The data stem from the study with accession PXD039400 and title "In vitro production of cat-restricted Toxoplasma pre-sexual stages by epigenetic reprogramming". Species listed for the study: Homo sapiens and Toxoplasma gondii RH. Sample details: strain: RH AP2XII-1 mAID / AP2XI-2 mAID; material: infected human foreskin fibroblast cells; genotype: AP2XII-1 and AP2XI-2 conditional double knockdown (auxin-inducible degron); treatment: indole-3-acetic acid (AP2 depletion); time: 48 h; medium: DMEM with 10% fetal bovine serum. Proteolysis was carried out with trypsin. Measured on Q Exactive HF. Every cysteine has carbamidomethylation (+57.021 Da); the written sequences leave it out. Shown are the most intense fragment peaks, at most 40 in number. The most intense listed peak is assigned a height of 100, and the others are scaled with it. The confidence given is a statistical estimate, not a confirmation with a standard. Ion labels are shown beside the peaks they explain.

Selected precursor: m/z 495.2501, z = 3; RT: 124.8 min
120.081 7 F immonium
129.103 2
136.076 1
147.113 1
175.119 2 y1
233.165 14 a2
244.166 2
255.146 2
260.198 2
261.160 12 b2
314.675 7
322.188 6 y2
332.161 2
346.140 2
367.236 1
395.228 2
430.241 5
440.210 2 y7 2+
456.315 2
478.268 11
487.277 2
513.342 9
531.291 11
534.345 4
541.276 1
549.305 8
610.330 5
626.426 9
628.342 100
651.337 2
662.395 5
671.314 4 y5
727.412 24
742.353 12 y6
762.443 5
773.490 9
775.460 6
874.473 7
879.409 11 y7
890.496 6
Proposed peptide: FLASSVHAFSDFR
Match confidence: 99%
Mods: none; Backbone bonds with an ion: 6 of 12; Source protein: Uncharacterized protein (BN1205_041310, V4ZDF1); Species: Toxoplasma gondii; Neutral mass: 1482.728 Da; Order taken from the database: F1-L2, A3-V6, F9-D11